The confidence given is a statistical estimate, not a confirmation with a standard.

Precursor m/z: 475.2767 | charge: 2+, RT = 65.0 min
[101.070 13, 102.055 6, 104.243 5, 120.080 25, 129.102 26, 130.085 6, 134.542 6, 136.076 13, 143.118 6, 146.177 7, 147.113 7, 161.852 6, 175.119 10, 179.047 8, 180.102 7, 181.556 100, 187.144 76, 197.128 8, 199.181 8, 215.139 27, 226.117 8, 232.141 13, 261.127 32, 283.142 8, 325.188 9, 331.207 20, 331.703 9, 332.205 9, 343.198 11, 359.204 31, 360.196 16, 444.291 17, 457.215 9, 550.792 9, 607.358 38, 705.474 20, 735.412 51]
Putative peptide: TLQYIVGR
Estimated probability: 0.99
PTMs: none | Monoisotopic mass: 948.5393 Da | Precursor mass error: -0.4 ppm | Intensity explained: 45% | Cleavages seen: 6 of 7 | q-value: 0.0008 | From protein: Prolyl endopeptidase (Prep, Q9QUR6) | Precursor neutral mass: 948.539 Da | Peptide ends: one end was not made by the enzyme | Order not fixed by the main ion series: T1-L2
Labelled peaks: 175.119 = y1, 232.141 = y2, 331.207 = y3, 444.291 = y4, 607.358 = y5, 735.412 = y6, 215.139 = b2, 343.198 = b3, 197.128 = b2-H2O, 325.188 = b3-H2O, 187.144 = a2, 101.070 = immonium Q, 136.076 = immonium Y

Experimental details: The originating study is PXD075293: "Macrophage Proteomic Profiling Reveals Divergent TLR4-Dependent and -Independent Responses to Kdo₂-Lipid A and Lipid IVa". organism=Mus musculus. Recorded for this sample: strain: immortalized bone-marrow-derived macrophages (iBMDM); material: cells; genotype: AOAH knockout; treatment: Pam3CSK4 priming then transfected Kdo2-lipid A (double stimulation); time: 6 h priming then 24 h transfection. Proteins were cut into peptides with trypsin. Instrument and fragmentation method: LTQ Orbitrap Elite, HCD.